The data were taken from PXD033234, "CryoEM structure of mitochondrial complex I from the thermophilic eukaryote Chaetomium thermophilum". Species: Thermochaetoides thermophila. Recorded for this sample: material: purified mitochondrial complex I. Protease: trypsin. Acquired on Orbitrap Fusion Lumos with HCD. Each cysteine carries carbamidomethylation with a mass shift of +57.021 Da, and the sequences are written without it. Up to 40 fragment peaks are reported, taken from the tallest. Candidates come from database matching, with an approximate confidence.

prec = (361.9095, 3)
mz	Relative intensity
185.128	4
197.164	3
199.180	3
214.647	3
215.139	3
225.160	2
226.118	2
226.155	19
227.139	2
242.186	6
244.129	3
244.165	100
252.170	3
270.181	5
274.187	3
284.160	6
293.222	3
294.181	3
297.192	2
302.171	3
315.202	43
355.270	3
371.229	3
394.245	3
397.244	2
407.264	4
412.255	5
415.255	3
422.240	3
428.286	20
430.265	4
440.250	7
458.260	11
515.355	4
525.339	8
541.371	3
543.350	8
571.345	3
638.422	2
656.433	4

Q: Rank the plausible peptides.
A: IKLTSLIAPK
Probability: 99%

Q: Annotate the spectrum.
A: internal-IA (185.128), y4^2+ (214.647), internal-LT (215.139), b2-17 (225.160), y2-18 (226.155), y2-17 (227.139), b2 (242.186), y2 (244.165), internal-LTS-18 (284.160), y3-18 (297.192), internal-LTS (302.171), y3 (315.202), b3 (355.270), internal-LTSL (415.255), y4 (428.286), internal-KLTS (430.265), a5 (515.355), b5-18 (525.339), y5 (541.371), b5 (543.350), b6-18 (638.422), b6 (656.433)

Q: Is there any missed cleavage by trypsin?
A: 1, namely after K2.

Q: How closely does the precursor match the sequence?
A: Theoretical m/z 361.9094; mass error +0.3 ppm.

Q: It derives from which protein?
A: Lon protease homolog, mitochondrial (PIM1, G0S8D7, Chaetomium thermophilum), residues 278 to 287.

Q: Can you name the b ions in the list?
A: b2, b3, b5 and b6.